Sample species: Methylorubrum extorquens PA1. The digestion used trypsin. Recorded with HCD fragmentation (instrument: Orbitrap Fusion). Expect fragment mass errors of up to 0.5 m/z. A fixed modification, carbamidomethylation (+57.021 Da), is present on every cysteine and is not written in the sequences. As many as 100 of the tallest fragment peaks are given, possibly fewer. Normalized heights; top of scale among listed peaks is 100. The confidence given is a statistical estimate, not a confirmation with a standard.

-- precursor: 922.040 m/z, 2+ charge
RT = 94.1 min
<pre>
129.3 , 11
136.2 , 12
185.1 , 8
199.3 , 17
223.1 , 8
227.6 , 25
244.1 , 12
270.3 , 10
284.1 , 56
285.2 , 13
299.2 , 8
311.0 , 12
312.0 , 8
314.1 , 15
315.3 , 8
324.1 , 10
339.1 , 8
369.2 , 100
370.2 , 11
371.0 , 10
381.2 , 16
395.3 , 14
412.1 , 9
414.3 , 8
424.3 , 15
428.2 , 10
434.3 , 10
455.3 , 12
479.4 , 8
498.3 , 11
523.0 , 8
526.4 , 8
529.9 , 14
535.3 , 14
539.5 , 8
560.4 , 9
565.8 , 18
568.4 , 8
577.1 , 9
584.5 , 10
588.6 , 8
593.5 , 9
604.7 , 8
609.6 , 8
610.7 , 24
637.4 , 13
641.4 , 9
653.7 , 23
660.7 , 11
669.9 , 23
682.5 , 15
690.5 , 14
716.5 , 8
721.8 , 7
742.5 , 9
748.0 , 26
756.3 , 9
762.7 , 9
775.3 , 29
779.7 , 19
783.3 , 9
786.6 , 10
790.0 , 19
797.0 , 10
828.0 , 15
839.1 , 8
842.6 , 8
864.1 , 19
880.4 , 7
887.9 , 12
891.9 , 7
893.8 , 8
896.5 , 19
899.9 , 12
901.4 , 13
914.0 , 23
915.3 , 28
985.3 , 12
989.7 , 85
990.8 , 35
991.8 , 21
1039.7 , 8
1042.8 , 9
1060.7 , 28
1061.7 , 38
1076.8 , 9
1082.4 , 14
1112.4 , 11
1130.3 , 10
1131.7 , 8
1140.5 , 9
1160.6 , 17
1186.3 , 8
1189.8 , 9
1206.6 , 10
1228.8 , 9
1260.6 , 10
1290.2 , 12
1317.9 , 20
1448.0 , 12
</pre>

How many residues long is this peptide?
The peptide is 18 residues long.

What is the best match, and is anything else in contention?
ILGIEGAEAPLPSLLPPR
Estimated confidence: 99%

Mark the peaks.
369.2  y3
989.7  y9
284.1  b3
990.8  y9+i
1060.7  y10
1317.9  y13
199.3  a2
682.5  y6
370.2  y3+i
498.3  a5
1189.8  y11
783.3  b8
526.4  b5

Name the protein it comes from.
Probable septum site-determining protein MinC (minC, A0AAX3WMT2), residues 80 to 97.